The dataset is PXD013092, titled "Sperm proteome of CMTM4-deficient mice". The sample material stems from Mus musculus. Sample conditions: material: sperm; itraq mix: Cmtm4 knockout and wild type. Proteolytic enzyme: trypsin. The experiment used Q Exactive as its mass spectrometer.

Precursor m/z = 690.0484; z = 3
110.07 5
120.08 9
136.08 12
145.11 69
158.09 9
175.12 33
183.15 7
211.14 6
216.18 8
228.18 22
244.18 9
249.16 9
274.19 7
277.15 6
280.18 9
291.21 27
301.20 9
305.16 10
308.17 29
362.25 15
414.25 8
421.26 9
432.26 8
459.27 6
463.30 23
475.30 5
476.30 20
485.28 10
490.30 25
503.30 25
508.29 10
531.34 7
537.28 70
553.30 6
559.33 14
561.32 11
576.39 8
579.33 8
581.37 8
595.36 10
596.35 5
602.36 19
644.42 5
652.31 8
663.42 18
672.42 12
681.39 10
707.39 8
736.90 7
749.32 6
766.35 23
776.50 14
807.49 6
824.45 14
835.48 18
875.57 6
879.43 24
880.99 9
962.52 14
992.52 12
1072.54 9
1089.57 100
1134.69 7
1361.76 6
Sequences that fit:
1. (itraq4)-YLSAQK(itraq4)PLLNDSQFR [firm, 99%]
Modified residues: an iTRAQ 4-plex tag on the N-terminus and an iTRAQ 4-plex tag on K6
Elemental formula: C88[13C]6H150N24[15N]2O26
Calculated mass: 2067.1357 Da
Backbone bonds with an ion: 12 of 14
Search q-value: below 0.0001
Taxon: Mus musculus
Explained peaks: 120.08 Imm-F; 136.08 Imm-Y; 145.11 intact tag; 158.09 y1-NH3; 175.12 y1; 183.15 int. PL-CO; 211.14 int. PL; 280.18 a1; 305.16 y2-NH3; 308.17 b1; 421.26 b2; 490.30 b6²⁺; 508.29 b3; 537.28 y4; 553.30 int. PLLND; 559.33 int. SAQK(itraq4); 561.32 b4-H2O; 579.33 b4; 595.36 b8²⁺; 652.31 y5; 681.39 y10²⁺; 707.39 b5; 736.90 y11-NH3²⁺; 749.32 y6-NH3; 766.35 y6; 824.45 y13²⁺; 879.43 y7; 880.99 y14²⁺; 992.52 y8; 1072.54 y9-NH3; 1089.57 y9; 1361.76 y10